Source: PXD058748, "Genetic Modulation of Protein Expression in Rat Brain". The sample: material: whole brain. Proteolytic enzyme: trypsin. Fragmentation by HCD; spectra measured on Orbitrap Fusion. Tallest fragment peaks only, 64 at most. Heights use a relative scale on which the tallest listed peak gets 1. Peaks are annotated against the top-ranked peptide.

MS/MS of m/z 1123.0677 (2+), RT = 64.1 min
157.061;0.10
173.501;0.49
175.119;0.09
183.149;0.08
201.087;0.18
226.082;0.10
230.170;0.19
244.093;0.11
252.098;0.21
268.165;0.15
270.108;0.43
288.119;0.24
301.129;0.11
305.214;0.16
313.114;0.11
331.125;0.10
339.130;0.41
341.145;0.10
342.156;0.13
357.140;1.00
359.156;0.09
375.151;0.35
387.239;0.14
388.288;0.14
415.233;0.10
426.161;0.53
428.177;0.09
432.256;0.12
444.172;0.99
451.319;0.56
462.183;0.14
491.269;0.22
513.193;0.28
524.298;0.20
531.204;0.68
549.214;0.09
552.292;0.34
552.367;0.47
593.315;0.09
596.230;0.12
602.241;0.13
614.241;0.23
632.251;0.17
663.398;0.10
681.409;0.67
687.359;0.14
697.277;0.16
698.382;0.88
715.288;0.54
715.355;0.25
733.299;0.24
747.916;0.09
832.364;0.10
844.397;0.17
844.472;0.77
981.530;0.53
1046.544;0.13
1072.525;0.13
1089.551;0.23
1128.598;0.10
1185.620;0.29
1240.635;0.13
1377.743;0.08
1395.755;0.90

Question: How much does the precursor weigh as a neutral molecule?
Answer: The neutral mass is 2244.121 Da, from (m/z − 1.00728) × 2.

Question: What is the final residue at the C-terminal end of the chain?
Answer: Lysine, K.

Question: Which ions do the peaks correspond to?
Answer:
mz,ion
451.319,y1 +K[+304.2071]
552.367,y2 +T
681.409,y3 +E
844.472,y4 +Y
981.530,y5 +H
1128.598,y6 +F
1185.620,y7 +G
1395.755,y9 +PL
698.382,y9++
747.916,y10++ +V
201.087,b2 +[+42.0106]-AS
288.119,b3 +S
375.151,b4 +S
462.183,b5 +S
549.214,b6 +S
663.398,y3-H2O
1377.743,y9-H2O
270.108,b3-H2O
357.140,b4-H2O
444.172,b5-H2O
531.204,b6-H2O
632.251,b7-H2O
733.299,b8-H2O
832.364,b9-H2O
268.165,int PLG
301.129,int HY
342.156,int GFH
415.233,int PLGF
552.292,int PLGFH
715.355,int PLGFHY
305.214,intact tag

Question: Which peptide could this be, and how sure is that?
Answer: [+42.0106]-ASSSSSTTVPLGFHYETK[+304.2071], probability 0.99

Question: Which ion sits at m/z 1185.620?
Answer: At m/z 1185.620 the ion is y7, which denotes the last 7 residues (GFHYETK), charge 1+.

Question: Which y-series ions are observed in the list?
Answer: y1, y2, y3, y4, y5, y6, y7, y9 and y10.